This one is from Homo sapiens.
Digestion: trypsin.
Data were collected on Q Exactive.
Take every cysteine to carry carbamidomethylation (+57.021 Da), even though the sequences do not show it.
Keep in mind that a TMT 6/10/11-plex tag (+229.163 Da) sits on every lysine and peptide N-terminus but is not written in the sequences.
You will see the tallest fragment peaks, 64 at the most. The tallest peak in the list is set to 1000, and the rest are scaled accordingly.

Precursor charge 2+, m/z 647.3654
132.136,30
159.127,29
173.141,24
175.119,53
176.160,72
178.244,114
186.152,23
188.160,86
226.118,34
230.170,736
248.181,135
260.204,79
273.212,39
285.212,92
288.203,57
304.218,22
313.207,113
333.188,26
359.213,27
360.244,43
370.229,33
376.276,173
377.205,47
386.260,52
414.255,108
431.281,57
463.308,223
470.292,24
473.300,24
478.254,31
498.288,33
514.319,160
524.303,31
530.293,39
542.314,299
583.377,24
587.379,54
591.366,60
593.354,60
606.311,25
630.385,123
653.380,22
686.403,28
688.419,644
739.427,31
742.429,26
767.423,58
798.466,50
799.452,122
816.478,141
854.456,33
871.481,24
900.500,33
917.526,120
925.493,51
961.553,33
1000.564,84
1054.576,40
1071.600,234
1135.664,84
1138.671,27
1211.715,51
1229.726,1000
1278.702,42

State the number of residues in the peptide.
Length: 7 residues.

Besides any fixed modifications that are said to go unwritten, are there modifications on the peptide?
Affirmative: oxidation on M1.

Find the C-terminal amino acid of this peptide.
Lysine (K).

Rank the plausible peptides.
M(ox)TQPQSK
How sure: 99%

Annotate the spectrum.
tag ion at 230.17, y1 at 376.28, b1 at 377.21, b2-CH4SO at 414.26, y2 at 463.31, b2 at 478.25, b3-CH4SO at 542.31, y3 at 591.37, b3 at 606.31, y4 at 688.42, b5-CH4SO at 767.42, y5-H2O at 798.47, y5-NH3 at 799.45, y5 at 816.48, b6-CH4SO at 854.46, y6-NH3 at 900.50, y6 at 917.53

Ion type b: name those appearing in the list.
b1, b2 and b3.

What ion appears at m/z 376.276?
For m/z 376.276, the assignment is y1: the last residue (K), charge 1+.